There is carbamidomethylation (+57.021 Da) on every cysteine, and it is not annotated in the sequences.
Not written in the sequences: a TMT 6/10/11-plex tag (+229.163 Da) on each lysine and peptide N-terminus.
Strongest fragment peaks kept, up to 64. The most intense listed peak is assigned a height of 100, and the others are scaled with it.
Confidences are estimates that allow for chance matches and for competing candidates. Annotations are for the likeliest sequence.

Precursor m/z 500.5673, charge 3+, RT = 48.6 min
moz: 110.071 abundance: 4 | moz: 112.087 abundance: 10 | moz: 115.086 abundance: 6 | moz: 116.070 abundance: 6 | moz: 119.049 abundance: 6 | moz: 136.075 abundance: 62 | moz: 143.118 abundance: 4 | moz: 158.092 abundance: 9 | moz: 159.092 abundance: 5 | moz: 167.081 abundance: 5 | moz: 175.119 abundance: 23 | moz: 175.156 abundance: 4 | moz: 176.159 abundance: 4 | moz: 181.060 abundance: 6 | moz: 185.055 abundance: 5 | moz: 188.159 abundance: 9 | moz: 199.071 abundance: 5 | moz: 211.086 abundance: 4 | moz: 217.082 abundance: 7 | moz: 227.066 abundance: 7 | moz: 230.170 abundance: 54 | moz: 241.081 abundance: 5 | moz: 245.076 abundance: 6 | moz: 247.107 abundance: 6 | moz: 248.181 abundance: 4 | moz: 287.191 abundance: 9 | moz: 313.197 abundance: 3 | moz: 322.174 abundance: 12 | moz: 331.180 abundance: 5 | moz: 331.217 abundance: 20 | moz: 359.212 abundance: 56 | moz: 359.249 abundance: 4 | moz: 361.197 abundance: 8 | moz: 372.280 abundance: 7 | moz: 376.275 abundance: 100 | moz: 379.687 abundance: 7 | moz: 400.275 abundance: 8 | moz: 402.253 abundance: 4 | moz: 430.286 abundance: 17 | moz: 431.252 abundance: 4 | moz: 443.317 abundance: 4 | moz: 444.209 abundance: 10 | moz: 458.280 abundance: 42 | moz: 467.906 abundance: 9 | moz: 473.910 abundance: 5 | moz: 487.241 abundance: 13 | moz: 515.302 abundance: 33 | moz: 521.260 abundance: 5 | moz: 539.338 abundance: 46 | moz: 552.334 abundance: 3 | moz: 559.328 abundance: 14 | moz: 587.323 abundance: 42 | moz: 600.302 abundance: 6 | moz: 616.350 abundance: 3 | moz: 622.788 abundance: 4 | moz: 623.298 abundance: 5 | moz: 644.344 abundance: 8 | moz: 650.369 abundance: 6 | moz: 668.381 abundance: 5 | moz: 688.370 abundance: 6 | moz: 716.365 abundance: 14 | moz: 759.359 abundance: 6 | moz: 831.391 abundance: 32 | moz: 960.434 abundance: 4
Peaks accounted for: 112.087 is immonium R-NH3 | 158.092 is y1-NH3 | 159.092 is immonium W | 175.119 is y1 | 230.170 is intact tag | 287.191 is b1 | 322.174 is y5-H3PO4^2 | 361.197 is y2 | 372.280 is a2 | 379.687 is y6-H3PO4^2 | 400.275 is b2 | 444.209 is y7-H3PO4^2 | 467.906 is precursor-H3PO4^3 | 487.241 is y4-H3PO4 | 515.302 is b3 | 521.260 is b8-H3PO4^2 | 616.350 is a4 | 644.344 is b4
Candidates:
1) GLDEDRGS(ph)WR 0.99
PTMs: phosphorylation on S8; Elemental formula: C57[13C]4H96N18[15N]O23P; Calculated mass: 1498.6769 Da; Error: +2.1 ppm; Explained intensity: 27%; Source protein: Eukaryotic translation initiation factor 3 subunit A (EIF3A, Q14152); Residues: 1021-1030; Taxon: Homo sapiens
Probable co-eluting peptide: EVEEDEYK/3 at m/z 500.26, with 376.275 is y1 | 458.280 is b2 | 539.338 is y2 | 587.323 is b3 | 668.381 is y3 | 716.365 is b4 | 831.391 is b5 | 960.434 is b6

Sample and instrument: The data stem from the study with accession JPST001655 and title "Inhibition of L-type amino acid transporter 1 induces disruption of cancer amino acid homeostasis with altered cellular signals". Sample source (organism): Homo sapiens. Experimental condition: material: biliary tract cancer cells; strain: KKU-100; time: 30 min; extract: Fe(III)-IMAC phosphopeptide enrichment. The digestion used trypsin. What were the spectra measured on? Q Exactive.